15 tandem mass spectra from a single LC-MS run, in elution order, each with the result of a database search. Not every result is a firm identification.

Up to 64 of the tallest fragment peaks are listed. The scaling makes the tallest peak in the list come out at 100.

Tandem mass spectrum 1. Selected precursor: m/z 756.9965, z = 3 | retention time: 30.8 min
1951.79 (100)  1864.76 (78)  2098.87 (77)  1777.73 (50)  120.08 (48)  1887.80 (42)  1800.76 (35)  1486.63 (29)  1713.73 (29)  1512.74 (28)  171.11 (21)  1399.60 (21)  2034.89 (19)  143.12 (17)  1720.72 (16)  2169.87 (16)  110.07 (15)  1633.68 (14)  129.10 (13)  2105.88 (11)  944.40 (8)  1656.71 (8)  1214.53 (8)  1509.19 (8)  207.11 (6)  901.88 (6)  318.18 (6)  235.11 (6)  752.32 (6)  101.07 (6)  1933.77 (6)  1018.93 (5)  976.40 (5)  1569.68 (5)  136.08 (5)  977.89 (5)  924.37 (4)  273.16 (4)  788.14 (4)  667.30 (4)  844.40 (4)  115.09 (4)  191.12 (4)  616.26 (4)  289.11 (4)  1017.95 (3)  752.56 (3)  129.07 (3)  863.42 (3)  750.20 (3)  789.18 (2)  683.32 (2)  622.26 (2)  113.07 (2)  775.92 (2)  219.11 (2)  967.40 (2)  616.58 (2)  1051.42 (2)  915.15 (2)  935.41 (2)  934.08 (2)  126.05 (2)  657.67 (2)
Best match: VAFSSGSM[Oxidation]SGGAGRC[Carbamidomethyl]SSGGFGSRS, probability 90%
Precursor mass error: +1.3 ppm | Intensity explained: 80% | Protein match: Keratin, type II cytoskeletal 4 (Krt4, P07744) | Measured neutral mass: 2267.968 Da | Order not fixed by the main ion series: G10-A12, G13-S17, G18-S24
Fragment ions: 667.30: y(7)+, 1214.53: y(12)+, 1399.60: y(15)+, 1486.63: y(16)+, 1633.68: y(17)+, 1720.72: y(18)+, 1777.73: y(19)+, 1864.76: y(20)+, 1951.79: y(21)+, 976.40: y(21)++, 2098.87: y(22)+, 2169.87: y(23)+, 171.11: b(2)+, 318.18: b(3)+, 1569.68: y(17)-CH4SO+, 1656.71: y(18)-CH4SO+, 1713.73: y(19)-CH4SO+, 1800.76: y(20)-CH4SO+, 924.37: y(20)-NH3++, 1887.80: y(21)-CH4SO+, 1933.77: y(21)-H2O+, 944.40: y(21)-CH4SO++, 967.40: y(21)-H2O++, 2105.88: y(23)-CH4SO+, 143.12: a(2)+, 101.07: int. GA-CO, 129.07: int. GA, 191.12: int. AF-CO, 207.11: int. FS-CO, 219.11: int. AF, 235.11: int. FS, 289.11: int. SSGG, 120.08: imm(F)

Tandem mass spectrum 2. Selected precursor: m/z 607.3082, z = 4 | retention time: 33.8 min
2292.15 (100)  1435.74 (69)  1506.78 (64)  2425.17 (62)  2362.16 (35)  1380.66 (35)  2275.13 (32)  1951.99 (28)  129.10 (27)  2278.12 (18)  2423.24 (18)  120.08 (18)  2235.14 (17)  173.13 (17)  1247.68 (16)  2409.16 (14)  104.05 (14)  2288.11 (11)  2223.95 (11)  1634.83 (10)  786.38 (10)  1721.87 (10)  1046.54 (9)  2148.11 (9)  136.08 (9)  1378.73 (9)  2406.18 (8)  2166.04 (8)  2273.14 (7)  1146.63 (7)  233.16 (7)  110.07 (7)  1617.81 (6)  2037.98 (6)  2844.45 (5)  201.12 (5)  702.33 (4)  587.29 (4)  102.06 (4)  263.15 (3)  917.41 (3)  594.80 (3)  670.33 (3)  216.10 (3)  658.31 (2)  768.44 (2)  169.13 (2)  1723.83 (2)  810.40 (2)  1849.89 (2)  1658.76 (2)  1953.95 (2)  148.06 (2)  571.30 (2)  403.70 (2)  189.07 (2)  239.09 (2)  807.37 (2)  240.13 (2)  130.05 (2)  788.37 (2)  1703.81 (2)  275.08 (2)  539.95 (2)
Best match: FLKNHKYDPGQKYHFGKFGD, probability 90%
Precursor mass error: +2.9 ppm | Intensity explained: 17% | Protein match: Gastricsin (Pgc, Q9D7R7) | Measured neutral mass: 2425.204 Da | Order not fixed by the main ion series: F1-L2, N4-K6, Y7-D8, P9-Y13, F15-D20
Fragment ions: 670.33: y(6)+, 807.37: y(7)+, 1380.66: y(12)+, 1658.76: y(14)+, 2037.98: y(17)+, 2166.04: y(18)+, 768.44: b(6)+, 1046.54: b(8)+, 2275.13: b(19)-H2O+, 233.16: a(2)+, 110.07: imm(H), 120.08: imm(F), 136.08: imm(Y)

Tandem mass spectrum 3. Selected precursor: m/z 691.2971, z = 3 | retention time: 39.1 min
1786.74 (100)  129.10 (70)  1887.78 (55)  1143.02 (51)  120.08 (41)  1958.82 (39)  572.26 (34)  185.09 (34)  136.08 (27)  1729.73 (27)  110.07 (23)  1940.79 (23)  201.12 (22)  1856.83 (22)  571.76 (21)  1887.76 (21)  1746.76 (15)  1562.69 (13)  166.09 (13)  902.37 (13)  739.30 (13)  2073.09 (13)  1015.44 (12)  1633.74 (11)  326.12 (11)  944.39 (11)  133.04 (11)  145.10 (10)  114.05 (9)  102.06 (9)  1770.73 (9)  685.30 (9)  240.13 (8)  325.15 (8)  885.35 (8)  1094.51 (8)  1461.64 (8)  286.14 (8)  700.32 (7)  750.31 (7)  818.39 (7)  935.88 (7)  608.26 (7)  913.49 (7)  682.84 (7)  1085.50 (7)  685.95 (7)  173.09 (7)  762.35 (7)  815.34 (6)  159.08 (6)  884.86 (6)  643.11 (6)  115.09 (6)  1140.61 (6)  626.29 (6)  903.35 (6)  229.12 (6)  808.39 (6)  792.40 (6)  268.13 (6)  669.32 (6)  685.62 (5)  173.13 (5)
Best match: [Acetyl]-AATGTEAKDLENHHNDC[Carbamidomethyl]F, probability 90%
Precursor mass error: -0.3 ppm | Intensity explained: 49% | Protein match: Uridine phosphorylase 1 (Upp1, P52624) | Measured neutral mass: 2070.869 Da | Order not fixed by the main ion series: G4-E6, A7-D16
Fragment ions: 166.09: y(1)+, 326.12: y(2)+, 750.31: y(12)++, 1786.74: y(15)+, 1887.78: y(16)+, 944.39: y(16)++, 1958.82: y(17)+, 114.05: b(1)+, 185.09: b(2)+, 286.14: b(3)+, 1746.76: b(16)+, 884.86: y(15)-H2O++, 935.88: y(16)-NH3++, 1940.79: y(17)-H2O+, 268.13: b(3)-H2O+, 325.15: b(4)-H2O+, 685.62: precursor-NH3+++, 145.10: int. AT-CO, 159.08: int. TG, 173.09: int. AT, 201.12: int. DL-CO, 229.12: int. DL, 102.06: imm(E), 110.07: imm(H), 120.08: imm(F), 133.04: imm(C(cam))

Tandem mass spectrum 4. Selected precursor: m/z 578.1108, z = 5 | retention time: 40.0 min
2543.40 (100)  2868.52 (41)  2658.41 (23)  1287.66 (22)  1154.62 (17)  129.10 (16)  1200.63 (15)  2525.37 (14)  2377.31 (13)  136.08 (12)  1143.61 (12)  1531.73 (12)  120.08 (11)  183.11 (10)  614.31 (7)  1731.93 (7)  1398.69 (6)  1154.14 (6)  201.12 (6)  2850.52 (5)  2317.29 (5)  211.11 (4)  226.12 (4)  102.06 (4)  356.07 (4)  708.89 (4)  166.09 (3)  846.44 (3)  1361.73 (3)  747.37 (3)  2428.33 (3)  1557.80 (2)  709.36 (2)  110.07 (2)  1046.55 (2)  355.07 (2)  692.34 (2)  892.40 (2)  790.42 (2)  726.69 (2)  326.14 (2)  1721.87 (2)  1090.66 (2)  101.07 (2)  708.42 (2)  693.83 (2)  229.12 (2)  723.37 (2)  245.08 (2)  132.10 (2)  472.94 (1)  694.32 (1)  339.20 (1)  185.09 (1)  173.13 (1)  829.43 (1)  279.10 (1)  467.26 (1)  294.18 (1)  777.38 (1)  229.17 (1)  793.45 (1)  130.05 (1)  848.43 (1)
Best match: EVDPQIQKVKSQEREQIKSLNDKF, probability 90%
Precursor mass error: -2.4 ppm | Intensity explained: 40% | Protein match: Keratin, type II cytoskeletal 1 (Krt1, P04104) | Measured neutral mass: 2885.518 Da | Order not fixed by the main ion series: E1-V2, P4-K10, S11-K18, S19-D22
Fragment ions: 166.09: y(1)+, 294.18: y(2)+, 723.37: y(6)+, 1721.87: y(14)+, 2543.40: y(21)+, 2658.41: y(22)+, 229.12: b(2)+, 2428.33: y(20)-H2O+, 2525.37: y(21)-H2O+, 211.11: b(2)-H2O+, 326.14: b(3)-H2O+, 102.06: a(1)+, 201.12: a(2)+, 339.20: int. PQI, 467.26: int. PQIQ, 101.07: imm(Q), 120.08: imm(F)

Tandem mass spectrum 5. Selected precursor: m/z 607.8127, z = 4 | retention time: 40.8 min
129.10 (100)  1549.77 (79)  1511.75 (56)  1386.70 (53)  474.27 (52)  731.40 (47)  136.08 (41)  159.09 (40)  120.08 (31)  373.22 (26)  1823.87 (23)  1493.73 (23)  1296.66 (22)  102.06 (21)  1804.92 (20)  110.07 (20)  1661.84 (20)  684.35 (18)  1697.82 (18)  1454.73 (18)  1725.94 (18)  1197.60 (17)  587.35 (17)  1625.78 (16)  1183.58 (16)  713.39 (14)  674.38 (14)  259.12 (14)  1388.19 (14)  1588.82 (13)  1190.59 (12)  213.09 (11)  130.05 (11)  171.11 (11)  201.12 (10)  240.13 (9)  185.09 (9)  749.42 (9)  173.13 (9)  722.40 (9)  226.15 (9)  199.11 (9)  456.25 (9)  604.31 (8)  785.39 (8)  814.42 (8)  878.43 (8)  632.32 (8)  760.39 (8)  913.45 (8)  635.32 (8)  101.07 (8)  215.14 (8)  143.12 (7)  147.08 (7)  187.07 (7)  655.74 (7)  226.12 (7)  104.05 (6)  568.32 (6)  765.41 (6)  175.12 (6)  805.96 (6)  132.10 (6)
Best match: PTKEPKPGSTC[Carbamidomethyl]LASGWGSITPTR, probability 98%
Precursor mass error: +0.0 ppm | Intensity explained: 40% | Protein match: Kallikrein 1-related peptidase b26 (Klk1b26, P36369) | Measured neutral mass: 2427.222 Da | Order not fixed by the main ion series: P1-T2, K3-E4, P5-C11, P21-T22
Fragment ions: 175.12: y(1)+, 373.22: y(3)+, 474.27: y(4)+, 587.35: y(5)+, 674.38: y(6)+, 731.40: y(7)+, 199.11: b(2)+, 456.25: b(4)+, 1183.58: b(11)+, 1296.66: b(12)+, 684.35: b(13)++, 1454.73: b(14)+, 1511.75: b(15)+, 1697.82: b(16)+, 713.39: y(7)-H2O+, 1493.73: b(15)-H2O+, 1823.87: b(18)-H2O+, 171.11: a(2)+, 102.06: imm(E), 159.09: imm(W)

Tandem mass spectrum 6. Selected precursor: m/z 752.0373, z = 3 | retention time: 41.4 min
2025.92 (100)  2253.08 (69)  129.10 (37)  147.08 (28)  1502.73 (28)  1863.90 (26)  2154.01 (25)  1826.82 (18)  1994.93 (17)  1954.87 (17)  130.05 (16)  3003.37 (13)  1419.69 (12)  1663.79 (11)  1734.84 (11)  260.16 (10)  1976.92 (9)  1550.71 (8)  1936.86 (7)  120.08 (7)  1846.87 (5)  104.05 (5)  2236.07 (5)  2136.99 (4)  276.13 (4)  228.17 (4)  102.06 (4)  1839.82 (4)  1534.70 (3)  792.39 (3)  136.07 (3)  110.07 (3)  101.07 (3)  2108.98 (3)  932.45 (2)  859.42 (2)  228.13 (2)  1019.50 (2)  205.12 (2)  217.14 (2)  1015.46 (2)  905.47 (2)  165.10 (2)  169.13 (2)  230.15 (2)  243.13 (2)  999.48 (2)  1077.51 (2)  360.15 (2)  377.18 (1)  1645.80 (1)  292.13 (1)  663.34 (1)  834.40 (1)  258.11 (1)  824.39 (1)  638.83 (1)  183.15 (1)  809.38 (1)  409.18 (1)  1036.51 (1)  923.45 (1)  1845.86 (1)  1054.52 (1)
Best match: FQTKSAELNKEVSSNAEMIQ, probability 99%
Precursor mass error: -2.1 ppm | Intensity explained: 27% | Protein match: Keratin, type I cytoskeletal 13 (Krt13, P08730) | Measured neutral mass: 2253.090 Da | Order not fixed by the main ion series: F1-Q2, K4-A6, N9-E11, V12-E17
Fragment ions: 147.08: y(1)+, 260.16: y(2)+, 276.13: b(2)+, 377.18: b(3)+, 663.34: b(6)+, 792.39: b(7)+, 905.47: b(8)+, 638.83: b(11)++, 1863.90: b(17)+, 932.45: b(17)++, 1994.93: b(18)+, 1054.52: b(19)++, 130.05: y(1)-NH3+, 243.13: y(2)-NH3+, 360.15: b(3)-NH3+, 859.42: b(16)-NH3++, 1846.87: b(17)-NH3+, 923.45: b(17)-H2O++, 1976.92: b(18)-H2O+, 101.07: imm(Q), 102.06: imm(E), 104.05: imm(M), 120.08: imm(F)

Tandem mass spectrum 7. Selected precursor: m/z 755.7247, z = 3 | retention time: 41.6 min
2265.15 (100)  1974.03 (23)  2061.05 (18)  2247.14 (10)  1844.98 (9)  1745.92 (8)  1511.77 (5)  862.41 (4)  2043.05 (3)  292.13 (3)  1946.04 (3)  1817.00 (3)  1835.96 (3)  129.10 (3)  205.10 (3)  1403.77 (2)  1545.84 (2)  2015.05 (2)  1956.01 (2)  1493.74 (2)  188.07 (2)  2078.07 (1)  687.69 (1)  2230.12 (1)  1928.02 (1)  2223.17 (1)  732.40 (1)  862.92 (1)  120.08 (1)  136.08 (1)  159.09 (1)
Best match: VRAQYEDIARKSKAEVESW, probability 90%
Precursor mass error: -1.2 ppm | Intensity explained: 85% | Protein match: Keratin, type II cytoskeletal 4 (Krt4, P07744) | Measured neutral mass: 2264.152 Da | Order not fixed by the main ion series: V1-D7, I8-K13, A14-E15
Fragment ions: 205.10: y(1)+, 292.13: y(2)+, 1403.77: y(12)+, 862.41: b(7)+, 1545.84: b(13)+, 1745.92: b(15)+, 1844.98: b(16)+, 1974.03: b(17)+, 2061.05: b(18)+, 120.08: b(2)-NH3++, 1956.01: b(17)-H2O+, 2043.05: b(18)-H2O+, 1817.00: a(16)+, 1946.04: a(17)+, 2265.15: precursor+, 136.08: imm(Y), 159.09: imm(W)

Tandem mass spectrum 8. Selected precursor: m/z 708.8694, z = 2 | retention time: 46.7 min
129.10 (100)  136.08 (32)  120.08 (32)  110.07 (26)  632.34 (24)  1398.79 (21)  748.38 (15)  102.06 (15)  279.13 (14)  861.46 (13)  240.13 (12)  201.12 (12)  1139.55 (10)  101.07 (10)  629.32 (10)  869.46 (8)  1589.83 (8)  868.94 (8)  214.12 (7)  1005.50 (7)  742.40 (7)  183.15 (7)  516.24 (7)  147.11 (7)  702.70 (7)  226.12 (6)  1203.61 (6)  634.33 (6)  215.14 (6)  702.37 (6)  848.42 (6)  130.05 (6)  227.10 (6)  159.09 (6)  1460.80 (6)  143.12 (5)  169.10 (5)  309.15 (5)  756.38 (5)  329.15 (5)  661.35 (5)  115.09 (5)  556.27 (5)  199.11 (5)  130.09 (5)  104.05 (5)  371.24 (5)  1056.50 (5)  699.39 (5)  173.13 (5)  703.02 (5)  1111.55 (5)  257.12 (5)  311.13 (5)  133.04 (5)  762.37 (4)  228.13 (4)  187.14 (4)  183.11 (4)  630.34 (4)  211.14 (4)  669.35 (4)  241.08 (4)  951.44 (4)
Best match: GGVDGGLLSGNEKIT, probability 90%
Precursor mass error: -1.0 ppm | Intensity explained: 16% | Protein match: Keratin, type I cytoskeletal 13 (Krt13, P08730) | Measured neutral mass: 1415.724 Da | Order not fixed by the main ion series: G1-V3, G5-L7, G10-E12, K13-T15
Fragment ions: 661.35: y(6)+, 748.38: y(7)+, 861.46: y(8)+, 1203.61: y(12)+, 214.12: b(3)+, 329.15: b(4)+, 556.27: b(7)+, 669.35: b(8)+, 756.38: b(9)+, 1056.50: b(12)+, 102.06: y(1)-H2O+, 215.14: y(2)-H2O+, 311.13: b(4)-H2O+

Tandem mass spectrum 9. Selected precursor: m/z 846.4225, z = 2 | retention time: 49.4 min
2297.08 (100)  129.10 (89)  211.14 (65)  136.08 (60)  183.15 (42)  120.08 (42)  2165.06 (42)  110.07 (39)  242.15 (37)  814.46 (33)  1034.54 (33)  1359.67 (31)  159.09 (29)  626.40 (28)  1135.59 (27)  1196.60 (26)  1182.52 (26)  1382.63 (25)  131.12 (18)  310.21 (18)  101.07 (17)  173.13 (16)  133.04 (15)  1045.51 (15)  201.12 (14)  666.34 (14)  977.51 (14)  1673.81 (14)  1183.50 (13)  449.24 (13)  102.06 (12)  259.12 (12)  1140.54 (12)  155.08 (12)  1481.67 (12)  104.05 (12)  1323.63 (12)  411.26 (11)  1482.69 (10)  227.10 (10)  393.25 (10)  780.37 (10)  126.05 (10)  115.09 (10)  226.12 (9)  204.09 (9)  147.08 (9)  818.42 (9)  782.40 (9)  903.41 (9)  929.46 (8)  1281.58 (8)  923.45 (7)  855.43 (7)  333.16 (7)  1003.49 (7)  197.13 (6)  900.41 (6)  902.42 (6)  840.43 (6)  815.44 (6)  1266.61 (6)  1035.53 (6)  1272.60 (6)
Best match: PLVTVNQC[Carbamidomethyl]RQYWGA, probability 99%
Precursor mass error: +3.2 ppm | Intensity explained: 31% | Protein match: Chymopasin (Ctrl, Q9ER05) | Measured neutral mass: 1690.830 Da | Order not fixed by the main ion series: P1-L2, N6-C8, R9-Y11, G13-A14
Fragment ions: 147.08: y(2)+, 333.16: y(3)+, 780.37: y(6)+, 1182.52: y(9)+, 1281.58: y(10)+, 1382.63: y(11)+, 1481.67: y(12)+, 211.14: b(2)+, 310.21: b(3)+, 411.26: b(4)+, 1359.67: b(11)+, 393.25: b(4)-H2O+, 183.15: a(2)+, 101.07: imm(Q), 133.04: imm(C(cam)), 136.08: imm(Y), 159.09: imm(W)

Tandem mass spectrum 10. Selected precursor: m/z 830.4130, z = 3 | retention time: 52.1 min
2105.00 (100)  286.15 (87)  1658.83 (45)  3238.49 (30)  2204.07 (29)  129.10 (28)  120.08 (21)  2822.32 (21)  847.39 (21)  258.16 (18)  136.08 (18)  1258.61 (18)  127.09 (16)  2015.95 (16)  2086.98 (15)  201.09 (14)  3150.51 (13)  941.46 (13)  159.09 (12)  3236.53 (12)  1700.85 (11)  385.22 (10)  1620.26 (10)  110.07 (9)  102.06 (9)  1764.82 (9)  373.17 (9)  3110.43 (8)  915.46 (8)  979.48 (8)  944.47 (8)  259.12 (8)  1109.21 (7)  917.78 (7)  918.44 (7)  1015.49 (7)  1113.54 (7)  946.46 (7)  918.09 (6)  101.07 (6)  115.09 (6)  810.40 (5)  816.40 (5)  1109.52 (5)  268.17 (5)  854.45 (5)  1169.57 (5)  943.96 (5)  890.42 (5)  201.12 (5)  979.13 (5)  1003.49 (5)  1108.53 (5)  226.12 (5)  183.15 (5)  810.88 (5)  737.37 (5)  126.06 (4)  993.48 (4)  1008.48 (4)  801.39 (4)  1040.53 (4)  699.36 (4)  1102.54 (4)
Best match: VWVPSSKNGFEPASLKEEVGEEA, probability 60%; alternatively something else, probability 40%
Measured neutral mass: 2488.217 Da
Fragment ions: 1003.49: y(9)+, 1258.61: y(12)+, 2105.00: y(20)+, 2204.07: y(21)+, 1102.54: y(21)++, 286.15: b(2)+, 385.22: b(3)+, 201.09: y(2)-H2O+, 2086.98: y(20)-H2O+, 258.16: a(2)+, 201.12: int. SL, 102.06: imm(E), 120.08: imm(F), 159.09: imm(W)

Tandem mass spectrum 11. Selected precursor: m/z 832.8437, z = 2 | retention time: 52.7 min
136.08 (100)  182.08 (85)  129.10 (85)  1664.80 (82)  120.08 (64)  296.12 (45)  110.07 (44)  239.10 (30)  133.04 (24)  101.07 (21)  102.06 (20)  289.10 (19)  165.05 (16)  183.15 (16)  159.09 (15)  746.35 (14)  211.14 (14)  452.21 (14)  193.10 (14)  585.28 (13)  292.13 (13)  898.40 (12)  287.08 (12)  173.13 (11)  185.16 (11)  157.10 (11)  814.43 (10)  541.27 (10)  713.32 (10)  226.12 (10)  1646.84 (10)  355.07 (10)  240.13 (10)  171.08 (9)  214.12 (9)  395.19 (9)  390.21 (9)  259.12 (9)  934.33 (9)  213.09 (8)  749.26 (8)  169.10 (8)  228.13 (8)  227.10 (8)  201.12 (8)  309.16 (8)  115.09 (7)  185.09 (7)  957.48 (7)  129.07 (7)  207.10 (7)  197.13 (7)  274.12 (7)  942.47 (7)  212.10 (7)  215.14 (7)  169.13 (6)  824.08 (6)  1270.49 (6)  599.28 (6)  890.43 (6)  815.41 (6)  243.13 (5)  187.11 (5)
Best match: GSC[Carbamidomethyl]QGGGYGGAGGFGVGGY, probability 90%
Precursor mass error: +2.6 ppm | Intensity explained: 41% | Protein match: Keratin, type II cytoskeletal 4 (Krt4, P07744) | Measured neutral mass: 1663.673 Da | Order not fixed by the main ion series: G1-Y8, G9-A11
Fragment ions: 182.08: y(1)+, 239.10: y(2)+, 296.12: y(3)+, 395.19: y(4)+, 452.21: y(5)+, 599.28: y(6)+, 713.32: y(8)+, 898.40: y(11)+, 1270.49: b(15)+, 287.08: b(3)-H2O+, 749.26: b(8)-H2O+, 214.12: int. GVG, 101.07: imm(Q), 120.08: imm(F), 133.04: imm(C(cam)), 136.08: imm(Y)

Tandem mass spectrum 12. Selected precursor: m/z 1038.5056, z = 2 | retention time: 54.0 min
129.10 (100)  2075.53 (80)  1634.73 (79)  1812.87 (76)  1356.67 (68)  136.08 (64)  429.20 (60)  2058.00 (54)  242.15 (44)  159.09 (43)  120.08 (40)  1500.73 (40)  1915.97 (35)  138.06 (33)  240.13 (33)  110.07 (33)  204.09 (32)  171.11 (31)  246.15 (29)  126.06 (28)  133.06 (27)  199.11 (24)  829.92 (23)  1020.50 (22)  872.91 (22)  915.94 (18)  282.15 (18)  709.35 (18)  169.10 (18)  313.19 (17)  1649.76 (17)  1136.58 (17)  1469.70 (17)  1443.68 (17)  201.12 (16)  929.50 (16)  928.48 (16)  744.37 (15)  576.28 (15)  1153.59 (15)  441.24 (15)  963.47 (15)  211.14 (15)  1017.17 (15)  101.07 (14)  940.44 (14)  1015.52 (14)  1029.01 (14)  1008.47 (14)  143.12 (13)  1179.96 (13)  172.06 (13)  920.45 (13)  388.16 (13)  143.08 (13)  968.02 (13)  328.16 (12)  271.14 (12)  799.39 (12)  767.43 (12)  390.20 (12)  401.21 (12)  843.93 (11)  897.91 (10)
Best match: PTTEPKLGSTC[Carbamidomethyl]LASGWGSIN, probability 90%
Precursor mass error: -1.3 ppm | Intensity explained: 30% | Protein match: Kallikrein 1-related peptidase b22 (Klk1b22, P15948) | Measured neutral mass: 2074.997 Da | Order not fixed by the main ion series: P1-T2, T3-E4, P5-L7, G8-A13, S14-G15, G17-S18
Fragment ions: 133.06: y(1)+, 246.15: y(2)+, 390.20: y(4)+, 576.28: y(5)+, 199.11: b(2)+, 429.20: b(4)+, 767.43: b(7)+, 1356.67: b(13)+, 1500.73: b(15)+, 843.93: b(16)++, 915.94: b(18)++, 282.15: b(3)-H2O+, 1812.87: b(18)-H2O+, 963.47: b(19)-H2O++, 171.11: a(2)+, 388.16: int. SGWG, 159.09: imm(W)

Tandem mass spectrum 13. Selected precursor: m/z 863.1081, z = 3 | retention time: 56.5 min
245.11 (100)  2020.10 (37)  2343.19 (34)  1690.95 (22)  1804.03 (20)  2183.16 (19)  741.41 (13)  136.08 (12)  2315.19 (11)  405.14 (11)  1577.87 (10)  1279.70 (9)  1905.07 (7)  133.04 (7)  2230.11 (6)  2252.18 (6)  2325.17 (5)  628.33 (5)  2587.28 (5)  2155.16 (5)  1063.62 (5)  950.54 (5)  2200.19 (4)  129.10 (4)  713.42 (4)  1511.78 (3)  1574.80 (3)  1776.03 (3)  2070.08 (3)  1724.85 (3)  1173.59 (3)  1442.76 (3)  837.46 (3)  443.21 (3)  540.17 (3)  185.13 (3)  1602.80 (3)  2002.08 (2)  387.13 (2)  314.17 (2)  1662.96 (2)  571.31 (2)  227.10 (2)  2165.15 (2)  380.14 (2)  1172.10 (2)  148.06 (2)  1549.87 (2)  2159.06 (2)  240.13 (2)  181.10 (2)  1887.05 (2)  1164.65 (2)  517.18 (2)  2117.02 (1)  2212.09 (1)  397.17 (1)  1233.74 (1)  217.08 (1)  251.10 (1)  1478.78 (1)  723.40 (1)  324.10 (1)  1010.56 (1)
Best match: LAEEKGIPAGNIREVLITDYC[Carbamidomethyl]PE, probability 99%
Precursor mass error: +1.0 ppm | Intensity explained: 82% | Protein match: Odorant-binding protein 1a (Obp1a, Q9D3H2) | Measured neutral mass: 2586.302 Da | Order not fixed by the main ion series: L1-A2, P8-E14
Fragment ions: 148.06: y(1)+, 245.11: y(2)+, 405.14: y(3)+, 185.13: b(2)+, 314.17: b(3)+, 443.21: b(4)+, 571.31: b(5)+, 628.33: b(6)+, 741.41: b(7)+, 1478.78: b(14)+, 1577.87: b(15)+, 1690.95: b(16)+, 1804.03: b(17)+, 1905.07: b(18)+, 2020.10: b(19)+, 1010.56: b(19)++, 2183.16: b(20)+, 2343.19: b(21)+, 1172.10: b(21)++, 227.10: y(2)-H2O+, 387.13: y(3)-H2O+, 723.40: b(7)-H2O+, 837.46: b(16)-NH3++, 1887.05: b(18)-H2O+, 2002.08: b(19)-H2O+, 2165.15: b(20)-H2O+, 2325.17: b(21)-H2O+, 713.42: a(7)+, 1549.87: a(15)+, 1662.96: a(16)+, 1776.03: a(17)+, 2155.16: a(20)+, 2315.19: a(21)+, 217.08: int. TD, 324.10: int. YC[Carbamidomethyl], 380.14: int. TDY, 540.17: int. TDYC[Carbamidomethyl], 133.04: imm(C(cam)), 136.08: imm(Y)

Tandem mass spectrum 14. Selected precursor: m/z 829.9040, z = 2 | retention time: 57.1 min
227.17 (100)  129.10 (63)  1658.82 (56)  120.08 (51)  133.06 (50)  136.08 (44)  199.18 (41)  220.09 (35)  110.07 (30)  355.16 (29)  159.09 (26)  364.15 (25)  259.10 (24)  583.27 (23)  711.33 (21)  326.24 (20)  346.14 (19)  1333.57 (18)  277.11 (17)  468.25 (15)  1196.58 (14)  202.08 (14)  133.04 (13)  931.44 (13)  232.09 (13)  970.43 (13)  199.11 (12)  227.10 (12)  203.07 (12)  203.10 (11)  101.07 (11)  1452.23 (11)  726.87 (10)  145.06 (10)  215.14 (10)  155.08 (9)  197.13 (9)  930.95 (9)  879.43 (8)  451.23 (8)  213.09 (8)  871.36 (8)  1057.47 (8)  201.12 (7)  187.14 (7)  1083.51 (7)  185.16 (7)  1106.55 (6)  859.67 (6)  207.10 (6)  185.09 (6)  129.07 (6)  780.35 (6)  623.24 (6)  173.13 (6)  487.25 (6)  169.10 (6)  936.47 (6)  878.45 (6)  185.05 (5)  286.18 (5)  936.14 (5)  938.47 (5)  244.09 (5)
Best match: IIVPEQLDQC[Carbamidomethyl]VSGSN, probability 99%
Precursor mass error: -2.8 ppm | Intensity explained: 47% | Protein match: Odorant binding protein 2B (Obp2b, A2BHR0) | Measured neutral mass: 1657.793 Da | Order not fixed by the main ion series: P4-Q9, C10-V11
Fragment ions: 133.06: y(1)+, 220.09: y(2)+, 277.11: y(3)+, 364.15: y(4)+, 623.24: y(6)+, 1333.57: y(12)+, 227.17: b(2)+, 326.24: b(3)+, 202.08: y(2)-H2O+, 203.07: y(2)-NH3+, 259.10: y(3)-H2O+, 346.14: y(4)-H2O+, 199.18: a(2)+, 232.09: int. SGS, 355.16: int. PEQ, 468.25: int. PEQL, 583.27: int. PEQLD, 711.33: int. PEQLDQ, 101.07: imm(Q), 133.04: imm(C(cam))

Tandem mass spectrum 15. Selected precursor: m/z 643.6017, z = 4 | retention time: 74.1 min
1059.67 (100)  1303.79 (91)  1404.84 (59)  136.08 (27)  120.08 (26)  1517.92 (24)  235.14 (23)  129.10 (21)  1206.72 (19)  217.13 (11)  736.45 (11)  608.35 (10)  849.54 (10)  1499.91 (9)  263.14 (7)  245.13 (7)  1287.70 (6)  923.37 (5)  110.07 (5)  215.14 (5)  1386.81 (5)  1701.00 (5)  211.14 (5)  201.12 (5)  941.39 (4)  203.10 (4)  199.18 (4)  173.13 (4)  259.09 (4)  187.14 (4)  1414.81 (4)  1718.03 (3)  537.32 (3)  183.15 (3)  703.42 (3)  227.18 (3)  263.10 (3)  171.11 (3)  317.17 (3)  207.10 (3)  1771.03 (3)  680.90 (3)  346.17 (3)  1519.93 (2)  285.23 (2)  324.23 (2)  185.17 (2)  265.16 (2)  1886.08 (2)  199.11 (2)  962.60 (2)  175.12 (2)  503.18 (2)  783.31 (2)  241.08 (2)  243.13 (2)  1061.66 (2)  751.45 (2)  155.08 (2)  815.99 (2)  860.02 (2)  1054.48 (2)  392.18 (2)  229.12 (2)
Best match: YVEEFDASLLTPFPLLKAFKSR, probability 99%
Precursor mass error: -0.3 ppm | Intensity explained: 86% | Measured neutral mass: 2570.378 Da | Order not fixed by the main ion series: Y1-V2, E4-D6, F19-S21
Fragment ions: 175.12: y(1)+, 537.32: y(4)+, 608.35: y(5)+, 736.45: y(6)+, 849.54: y(7)+, 962.60: y(8)+, 1059.67: y(9)+, 1206.72: y(10)+, 1303.79: y(11)+, 1404.84: y(12)+, 1517.92: y(13)+, 815.99: y(14)++, 1718.03: y(15)+, 263.14: b(2)+, 392.18: b(3)+, 783.31: b(6)+, 941.39: b(8)+, 1054.48: b(9)+, 1386.81: y(12)-H2O+, 1499.91: y(13)-H2O+, 1701.00: y(15)-NH3+, 1771.03: y(16)-H2O+, 1886.08: y(17)-H2O+, 245.13: b(2)-H2O+, 923.37: b(8)-H2O+, 235.14: a(2)+, 171.11: int. TP-CO, 173.13: int. SL-CO, 183.15: int. PL-CO, 187.14: int. LT-CO, 199.11: int. TP, 199.18: int. LL-CO, 201.12: int. SL, 211.14: int. PL, 215.14: int. LT, 227.18: int. LL, 229.12: int. VE, 241.08: int. EE-H2O, 259.09: int. EE, 263.10: int. FD, 324.23: int. PLL, 346.17: int. TPF, 120.08: imm(F), 136.08: imm(Y)

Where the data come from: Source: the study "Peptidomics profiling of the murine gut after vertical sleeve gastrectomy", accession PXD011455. The origin of the sample is Mus musculus. The peptides were measured without protease digestion. MS instrument: Q Exactive.